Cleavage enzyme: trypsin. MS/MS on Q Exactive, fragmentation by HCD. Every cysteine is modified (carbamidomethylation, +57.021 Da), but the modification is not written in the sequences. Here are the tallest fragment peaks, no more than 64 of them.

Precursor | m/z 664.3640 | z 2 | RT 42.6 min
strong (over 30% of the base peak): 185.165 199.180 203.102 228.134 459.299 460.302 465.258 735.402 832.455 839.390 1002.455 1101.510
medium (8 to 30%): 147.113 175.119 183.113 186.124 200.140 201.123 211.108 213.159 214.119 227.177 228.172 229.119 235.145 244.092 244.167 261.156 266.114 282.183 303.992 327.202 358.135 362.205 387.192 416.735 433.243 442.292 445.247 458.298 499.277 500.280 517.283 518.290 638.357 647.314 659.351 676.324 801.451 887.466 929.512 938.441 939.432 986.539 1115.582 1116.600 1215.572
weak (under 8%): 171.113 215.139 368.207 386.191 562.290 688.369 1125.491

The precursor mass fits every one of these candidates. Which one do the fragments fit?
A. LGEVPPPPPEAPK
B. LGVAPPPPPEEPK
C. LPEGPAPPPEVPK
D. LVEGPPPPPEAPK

D: LVEGPPPPPEAPK. b and y ions matched to peaks: 10 for A, 3 for B, 2 for C and 12 for D.

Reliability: 99%
Peak labels: [(465.258, "y(9)++"), (185.165, "a(2)"), (832.455, "y(8)"), (735.402, "y(7)"), (213.159, "b(2)"), (147.113, "y(1)"), (986.539, "y(10)"), (929.512, "y(9)"), (1115.582, "y(11)"), (416.735, "y(8)++"), (638.357, "y(6)"), (244.167, "y(2)"), (368.207, "y(7)++")]
Likely interfering peptide: INVYYNEATGGK, charge 2, m/z 664.83; its peaks: b(2) 228.134, y(3) 261.156, b(3) 327.202, y(4) 362.205, y(5) 433.243, y(6) 562.290, y(7) 676.324, y(8) 839.390, y(9) 1002.455, y(11) 1215.572